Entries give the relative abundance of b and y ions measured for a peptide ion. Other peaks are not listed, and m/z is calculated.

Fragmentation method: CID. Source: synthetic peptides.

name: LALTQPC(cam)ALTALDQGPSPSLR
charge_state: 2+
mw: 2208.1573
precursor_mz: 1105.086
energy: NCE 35
data:
  375.235: 1  # y3
  399.260: 2  # b4
  472.288: 9  # y4
  527.319: 14  # b5
  535.285: 1  # y10^2
  559.320: 1  # y5
  621.328: 16  # y12^2
  624.372: 3  # b6
  656.373: 18  # y6
  713.388: 37  # y14^2
  713.394: 37  # y7
  784.402: 11  # b7
  793.404: 1  # y15^2
  841.453: 30  # y8
  855.439: 13  # b8
  956.480: 47  # y9
  956.483: 47  # y18^2
  968.523: 12  # b9
  1048.544: 5  # y20^2
  1069.564: 35  # y10
  1069.571: 35  # b10
  1140.601: 45  # y11
  1140.608: 45  # b11
  1241.648: 28  # y12
  1253.692: 7  # b12
  1354.733: 17  # y13
  1368.719: 13  # b13
  1425.770: 8  # y14
  1496.778: 11  # b14
  1553.799: 7  # b15
  1585.800: 2  # y15
  1650.852: 1  # b16
  1682.853: 100  # y16
  1737.884: 6  # b17
  1810.912: 4  # y17
  1834.937: 1  # b18
  1911.959: 1  # y18

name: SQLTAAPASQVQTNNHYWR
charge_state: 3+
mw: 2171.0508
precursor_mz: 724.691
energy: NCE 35
data:
  216.098: 9  # b2
  329.182: 11  # b3
  331.164: 1  # y4^2
  361.198: 1  # y2
  388.185: 1  # y5^2
  430.230: 7  # b4
  445.207: 1  # y6^2
  495.731: 1  # y7^2
  501.267: 6  # b5
  524.262: 1  # y3
  559.760: 1  # y8^2
  572.304: 12  # b6
  609.294: 1  # y9^2
  661.320: 1  # y4
  716.839: 1  # y11^2
  740.394: 1  # b8
  752.358: 1  # y12^2
  775.363: 1  # y5
  800.884: 100  # y13^2
  824.906: 1  # b16^2
  827.426: 1  # b9
  836.403: 64  # y14^2
  871.922: 62  # y15^2
  889.406: 1  # y6
  955.484: 1  # b10
  990.454: 1  # y7
  999.477: 1  # b18^2
  1043.017: 1  # y18^2
  1118.513: 1  # y8
  1182.611: 1  # b12
  1217.581: 1  # y9
  1345.640: 1  # y10
  1600.761: 1  # y13

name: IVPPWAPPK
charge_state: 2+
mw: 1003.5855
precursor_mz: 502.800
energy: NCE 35
data:
  147.113: 1  # y1
  206.631: 1  # y4^2
  213.160: 6  # b2
  244.166: 1  # y2
  299.671: 1  # y5^2
  310.213: 1  # b3
  341.218: 1  # y3
  348.197: 1  # y6^2
  396.724: 100  # y7^2
  407.265: 1  # b4
  412.255: 1  # y4
  446.258: 1  # y8^2
  593.345: 1  # b5
  598.335: 1  # y5
  664.382: 1  # b6
  695.388: 1  # y6
  761.434: 1  # b7
  792.440: 20  # y7
  858.487: 1  # b8
  891.509: 1  # y8

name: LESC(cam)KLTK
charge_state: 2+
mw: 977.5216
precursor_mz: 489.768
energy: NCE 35
data:
  147.113: 3  # y1
  243.134: 25  # b2
  245.173: 1  # y4^2
  248.160: 6  # y2
  325.189: 1  # y5^2
  330.166: 2  # b3
  361.245: 7  # y3
  368.705: 35  # y6^2
  433.226: 22  # y7^2
  489.340: 1  # y4
  618.292: 3  # b5
  649.370: 7  # y5
  731.376: 10  # b6
  736.402: 100  # y6
  832.423: 14  # b7
  865.445: 8  # y7

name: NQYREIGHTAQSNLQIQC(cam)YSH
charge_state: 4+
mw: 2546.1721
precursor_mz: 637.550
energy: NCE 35
data:
  203.590: 1  # y3^2
  243.109: 5  # y2
  281.640: 1  # b4^2
  283.605: 2  # y4^2
  333.498: 1  # b8^3
  346.162: 1  # b5^2
  347.634: 9  # y5^2
  367.181: 1  # b9^3
  402.704: 2  # b6^2
  404.176: 17  # y6^2
  406.172: 8  # y3
  431.214: 1  # b7^2
  433.546: 3  # b11^3
  462.557: 4  # b12^3
  468.206: 10  # y7^2
  499.744: 5  # b8^2
  500.571: 14  # b13^3
  524.748: 17  # y8^2
  538.266: 71  # b14^3
  550.268: 5  # b9^2
  562.273: 11  # b4
  566.203: 28  # y4
  585.786: 8  # b10^2
  618.647: 45  # b16^3
  619.628: 55  # y16^3
  625.285: 14  # y10^2
  649.815: 12  # b11^2
  661.333: 5  # b17^3
  689.314: 2  # y11^2
  691.316: 1  # b5
  694.261: 44  # y5
  714.676: 12  # y18^3
  724.833: 1  # y12^2
  750.353: 83  # b13^2
  769.031: 4  # y19^3
  798.042: 8  # b20^3
  804.400: 1  # b6
  807.345: 88  # y6
  811.717: 2  # y20^3
  870.924: 100  # b15^2
  872.397: 28  # y15^2
  928.939: 6  # y16^2
  935.404: 16  # y7
  993.460: 1  # y17^2
  998.480: 2  # b8
  1048.488: 2  # y8
  1071.511: 3  # y18^2
  1099.528: 1  # b9
  1162.531: 1  # y9
  1249.563: 1  # y10

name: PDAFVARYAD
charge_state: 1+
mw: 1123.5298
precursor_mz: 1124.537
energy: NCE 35
data:
  431.193: 1  # b4
  524.246: 1  # y4
  530.261: 1  # b5
  595.283: 1  # y5
  601.298: 1  # b6
  694.352: 1  # y6
  757.399: 4  # b7
  841.420: 1  # y7
  912.457: 100  # y8
  920.462: 3  # b8
  991.500: 14  # b9
  1027.484: 1  # y9

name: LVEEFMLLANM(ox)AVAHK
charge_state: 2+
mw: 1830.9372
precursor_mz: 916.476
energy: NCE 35
data:
  284.172: 5  # y2
  342.202: 5  # b3
  355.209: 20  # y3
  429.219: 2  # y8^2
  454.277: 11  # y4
  471.245: 6  # b4
  525.314: 11  # y5
  542.303: 3  # y10^2
  607.823: 3  # y11^2
  618.313: 7  # b5
  672.350: 15  # y6
  681.357: 6  # y12^2
  745.878: 22  # y13^2
  749.354: 24  # b6
  786.393: 54  # y7
  810.400: 31  # y14^2
  843.423: 12  # b15^2
  857.430: 100  # y8
  859.934: 17  # y15^2
  862.438: 45  # b7
  970.514: 64  # y9
  975.522: 30  # b8
  1046.559: 18  # b9
  1083.598: 37  # y10
  1160.602: 4  # b10
  1214.638: 29  # y11
  1307.637: 14  # b11
  1361.707: 20  # y12
  1378.675: 12  # b12
  1477.743: 16  # b13
  1490.749: 5  # y13
  1548.780: 8  # b14
  1619.792: 2  # y14
  1685.839: 12  # b15
  1718.860: 1  # y15

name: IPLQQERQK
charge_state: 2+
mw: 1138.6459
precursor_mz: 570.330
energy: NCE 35
data:
  211.144: 3  # b2
  275.171: 1  # y2
  324.228: 1  # b3
  344.690: 1  # y5^2
  408.720: 2  # y6^2
  431.272: 8  # y3
  433.248: 1  # b7^2
  452.287: 3  # b4
  465.262: 10  # y7^2
  497.277: 4  # b8^2
  513.788: 100  # y8^2
  560.315: 6  # y4
  580.345: 1  # b5
  688.374: 10  # y5
  709.388: 5  # b6
  816.432: 9  # y6
  865.489: 3  # b7
  929.516: 9  # y7
  993.548: 3  # b8
  1026.569: 2  # y8

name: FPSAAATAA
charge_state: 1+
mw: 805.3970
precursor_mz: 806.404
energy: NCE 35
data:
  245.128: 1  # b2
  332.160: 4  # b3
  333.177: 2  # y4
  403.198: 6  # b4
  474.235: 13  # b5
  475.251: 2  # y6
  545.272: 31  # b6
  562.283: 1  # y7
  646.320: 31  # b7
  659.336: 5  # y8
  717.357: 100  # b8

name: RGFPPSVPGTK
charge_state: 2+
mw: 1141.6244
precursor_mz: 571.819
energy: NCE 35
data:
  214.130: 1  # b2
  248.160: 3  # y2
  251.155: 1  # y5^2
  278.156: 1  # b5^2
  305.182: 2  # y3
  321.672: 1  # b6^2
  343.198: 2  # y7^2
  361.198: 5  # b3
  371.206: 1  # b7^2
  391.724: 1  # y8^2
  402.235: 77  # y4
  419.732: 1  # b8^2
  448.243: 1  # b9^2
  458.251: 5  # b4
  465.258: 1  # y9^2
  493.769: 2  # y10^2
  498.767: 2  # b10^2
  501.303: 3  # y5
  555.304: 5  # b5
  588.335: 1  # y6
  642.336: 6  # b6
  685.388: 2  # y7
  741.404: 100  # b7
  782.441: 6  # y8
  838.457: 1  # b8
  895.478: 5  # b9
  929.509: 1  # y9
  986.531: 2  # y10
  996.526: 10  # b10

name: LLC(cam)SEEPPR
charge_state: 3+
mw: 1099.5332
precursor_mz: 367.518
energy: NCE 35
data:
  175.119: 16  # y1
  185.116: 6  # y3^2
  227.175: 19  # b2
  272.172: 22  # y2
  314.158: 2  # y5^2
  357.674: 39  # y6^2
  387.206: 3  # b3
  437.690: 100  # y7^2
  474.238: 22  # b4
  494.232: 5  # y8^2
  498.267: 5  # y4
  603.281: 2  # b5
  627.310: 1  # y5
  714.342: 2  # y6
  829.376: 1  # b7
  987.456: 1  # y8

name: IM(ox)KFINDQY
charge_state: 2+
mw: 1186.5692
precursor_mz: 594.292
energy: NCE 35
data:
  182.081: 15  # y1
  261.127: 42  # b2
  310.140: 28  # y2
  325.191: 2  # b5^2
  382.212: 6  # b6^2
  389.222: 28  # b3
  425.167: 18  # y3
  439.726: 43  # b7^2
  464.232: 4  # y7^2
  503.755: 81  # b8^2
  536.290: 30  # b4
  537.750: 20  # y8^2
  539.210: 67  # y4
  649.374: 100  # b5
  652.294: 19  # y5
  763.417: 42  # b6
  799.362: 64  # y6
  878.444: 66  # b7
  927.457: 87  # y7
  1006.503: 16  # b8
  1074.492: 11  # y8

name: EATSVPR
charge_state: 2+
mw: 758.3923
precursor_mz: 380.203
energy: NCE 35
data:
  175.119: 12  # y1
  201.087: 4  # b2
  272.172: 34  # y2
  280.164: 4  # y5^2
  302.135: 22  # b3
  371.240: 100  # y3
  389.167: 6  # b4
  458.272: 8  # y4
  488.235: 4  # b5
  559.320: 2  # y5
  585.288: 3  # b6
  630.357: 2  # y6

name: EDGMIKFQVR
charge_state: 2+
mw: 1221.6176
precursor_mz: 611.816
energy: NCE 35
data:
  175.119: 1  # y1
  245.077: 1  # b2
  274.187: 3  # y2
  302.098: 8  # b3
  337.663: 1  # b6^2
  339.208: 20  # y5^2
  395.750: 5  # y6^2
  402.246: 11  # y3
  411.197: 1  # b7^2
  433.139: 6  # b4
  461.271: 4  # y7^2
  475.226: 1  # b8^2
  489.781: 100  # y8^2
  524.760: 1  # b9^2
  546.223: 4  # b5
  549.314: 55  # y4
  674.318: 1  # b6
  677.409: 61  # y5
  790.493: 31  # y6
  821.386: 2  # b7
  921.534: 2  # y7
  949.445: 1  # b8
  978.555: 3  # y8
  1048.513: 3  # b9
  1093.582: 1  # y9